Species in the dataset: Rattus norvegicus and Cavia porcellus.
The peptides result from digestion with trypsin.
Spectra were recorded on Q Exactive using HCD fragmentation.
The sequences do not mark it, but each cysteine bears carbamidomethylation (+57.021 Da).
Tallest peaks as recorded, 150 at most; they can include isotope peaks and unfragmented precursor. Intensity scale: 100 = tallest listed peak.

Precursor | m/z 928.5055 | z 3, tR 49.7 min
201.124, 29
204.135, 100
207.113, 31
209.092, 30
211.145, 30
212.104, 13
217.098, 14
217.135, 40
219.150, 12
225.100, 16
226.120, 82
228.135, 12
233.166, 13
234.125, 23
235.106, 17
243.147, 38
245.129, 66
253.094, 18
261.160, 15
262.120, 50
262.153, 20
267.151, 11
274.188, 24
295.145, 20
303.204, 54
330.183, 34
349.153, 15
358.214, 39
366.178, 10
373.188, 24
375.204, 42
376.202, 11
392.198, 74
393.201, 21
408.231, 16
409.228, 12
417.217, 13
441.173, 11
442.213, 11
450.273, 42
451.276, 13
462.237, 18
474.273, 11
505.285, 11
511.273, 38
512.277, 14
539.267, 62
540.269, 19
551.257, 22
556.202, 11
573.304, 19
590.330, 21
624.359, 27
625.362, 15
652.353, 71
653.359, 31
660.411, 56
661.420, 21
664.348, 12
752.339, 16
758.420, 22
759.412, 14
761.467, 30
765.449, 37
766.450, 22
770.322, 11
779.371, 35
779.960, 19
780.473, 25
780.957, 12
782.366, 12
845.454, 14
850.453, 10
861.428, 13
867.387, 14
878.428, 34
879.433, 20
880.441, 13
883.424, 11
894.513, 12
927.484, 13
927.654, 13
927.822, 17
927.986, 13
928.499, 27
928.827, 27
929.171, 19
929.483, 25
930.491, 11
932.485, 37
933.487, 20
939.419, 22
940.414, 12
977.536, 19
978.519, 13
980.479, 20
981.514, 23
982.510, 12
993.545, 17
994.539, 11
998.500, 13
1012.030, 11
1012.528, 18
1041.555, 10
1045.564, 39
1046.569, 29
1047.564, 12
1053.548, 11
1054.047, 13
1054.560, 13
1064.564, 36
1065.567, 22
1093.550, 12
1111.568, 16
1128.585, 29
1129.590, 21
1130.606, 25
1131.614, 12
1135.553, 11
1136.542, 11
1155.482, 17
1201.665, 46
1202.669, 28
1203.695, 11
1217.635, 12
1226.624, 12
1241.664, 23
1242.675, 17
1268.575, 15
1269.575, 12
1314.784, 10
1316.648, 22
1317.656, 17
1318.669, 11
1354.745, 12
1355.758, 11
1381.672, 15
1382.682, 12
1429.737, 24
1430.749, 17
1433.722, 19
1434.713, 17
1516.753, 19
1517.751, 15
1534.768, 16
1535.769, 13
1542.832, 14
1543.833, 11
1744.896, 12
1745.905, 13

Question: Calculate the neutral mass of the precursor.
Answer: Take the m/z, subtract 1.00728, multiply what remains by 3, and you get 2782.495 Da.

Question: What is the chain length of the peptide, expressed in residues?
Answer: It has 24 residues.

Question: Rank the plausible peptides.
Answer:
  LSFNKPFFFLIIDHSTDTPLFVGK, 99%

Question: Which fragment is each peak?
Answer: 204.135 = y2 +GK | 303.204 = y3 +V | 450.273 = y4 +F | 660.411 = y6 +PL | 761.467 = y7 +T | 977.536 = y9 +TD | 1064.564 = y10 +S | 1316.648 = y12 +DH | 1429.737 = y13 +I | 1542.832 = y14 +I | 201.124 = b2 +LS | 462.237 = b4 +FN | 590.330 = b5 +K | 981.514 = b8 +PFF | 1128.585 = b9 +F | 1241.664 = b10 +L | 1354.745 = b11 +I | 1012.030 = b17++ | 330.183 = b3-H2O | 573.304 = b5-NH3 | 1111.568 = b9-NH3 | 1053.548 = b18-H2O++ | 928.499 = prec+++ | 349.153 = SFN internal | 358.214 = PLF internal | 366.178 = IDH internal | 392.198 = PFF internal | 408.231 = FFL internal | 441.173 = DHST internal | 442.213 = FFF internal | 539.267 = PFFF internal | 652.353 = PFFFL internal | 393.201 = PFF internal isotope | 451.276 = y4 isotope | 540.269 = PFFF internal isotope | 653.359 = PFFFL internal isotope | 661.420 = y6 isotope | 928.827 = prec+++ isotope | 982.510 = b8 isotope | 1012.528 = b17++ isotope | 1054.047 = b18-H2O++ isotope | 1065.567 = y10 isotope | 1129.590 = b9 isotope | 1242.675 = b10 isotope | 1317.656 = y12 isotope | 1318.669 = y12 2nd isotope | 1355.758 = b11 isotope | 1430.749 = y13 isotope | 1543.833 = y14 isotope

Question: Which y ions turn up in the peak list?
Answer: y2, y3, y4, y6, y7, y9, y10, y12, y13 and y14.

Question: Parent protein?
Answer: Serine proteinase inhibitor A3K (SERPINA3K, P22323, Cavia porcellus), residues 380 to 403.

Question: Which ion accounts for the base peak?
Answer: The m/z 204.135 peak is y2, meaning the last 2 residues (GK), charge 1+.

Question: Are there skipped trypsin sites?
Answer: Count: 0.